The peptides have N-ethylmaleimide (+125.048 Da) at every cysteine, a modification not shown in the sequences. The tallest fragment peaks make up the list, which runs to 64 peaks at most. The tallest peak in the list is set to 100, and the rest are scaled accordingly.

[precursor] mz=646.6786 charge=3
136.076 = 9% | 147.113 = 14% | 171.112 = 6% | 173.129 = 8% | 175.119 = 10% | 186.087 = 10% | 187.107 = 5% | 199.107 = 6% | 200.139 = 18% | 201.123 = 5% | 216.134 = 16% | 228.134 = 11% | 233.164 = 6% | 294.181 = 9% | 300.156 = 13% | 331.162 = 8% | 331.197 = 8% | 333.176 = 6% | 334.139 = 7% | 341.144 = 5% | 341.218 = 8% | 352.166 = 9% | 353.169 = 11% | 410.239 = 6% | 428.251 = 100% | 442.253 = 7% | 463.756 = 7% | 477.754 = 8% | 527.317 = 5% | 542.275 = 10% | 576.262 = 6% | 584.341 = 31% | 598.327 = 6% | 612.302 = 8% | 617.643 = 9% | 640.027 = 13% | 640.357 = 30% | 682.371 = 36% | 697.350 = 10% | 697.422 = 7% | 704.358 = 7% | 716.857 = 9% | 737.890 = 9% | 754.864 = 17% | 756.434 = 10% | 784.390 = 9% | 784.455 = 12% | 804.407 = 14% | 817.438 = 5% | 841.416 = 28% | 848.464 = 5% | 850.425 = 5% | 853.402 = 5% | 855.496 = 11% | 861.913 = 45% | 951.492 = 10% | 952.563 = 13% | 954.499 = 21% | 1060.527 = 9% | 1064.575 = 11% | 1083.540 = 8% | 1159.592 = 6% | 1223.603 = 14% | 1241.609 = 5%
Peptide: NVRVEGEGLEASIGVPPSK
Assignment confidence: 0.99
Close rivals: none found
Elemental formula: C83H140N24O29; Error: -4.0 ppm; Backbone bonds with an ion: 12 of 18; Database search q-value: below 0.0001; Protein: Adipocyte plasma membrane-associated protein Hemomucin (Hmu, Q9VB46); Protein positions: 420-438
Fragment annotation: 147.113 [y1], 331.197 [y3], 428.251 [y4], 527.317 [y5], 584.341 [y6], 697.422 [y7], 784.455 [y8], 855.496 [y9], 598.327 [b5], 784.390 [b7], 841.416 [b8], 954.499 [b9], 477.754 [b9²⁺], 1083.540 [b10], 542.275 [b10²⁺], 1241.609 [b12], 216.134 [y2-H2O], 410.239 [y4-H2O], 1223.603 [b12-H2O], 612.302 [b12-H2O²⁺], 697.350 [b14-H2O²⁺], 171.112 [int. GL], 173.129 [int. SI-CO], 201.123 [int. SI], 294.181 [int. VPP], 300.156 [int. EGL]
Probably mixed in: SKDVDSFVDQLKNEGEK (3+, m/z 646.65): 331.162 [b3], 333.176 [y3], 576.262 [y5], 704.358 [y6], 817.438 [y7], 1060.527 [y9], 1159.592 [y10]

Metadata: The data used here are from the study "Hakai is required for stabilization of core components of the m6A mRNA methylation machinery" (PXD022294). The origin of the sample is Drosophila melanogaster. Conditions of this sample: strain: S2R+; material: cells; genotype: control knockdown (lacZ dsRNA). The digest was prepared with trypsin. Run on Q Exactive Plus, fragmented with HCD.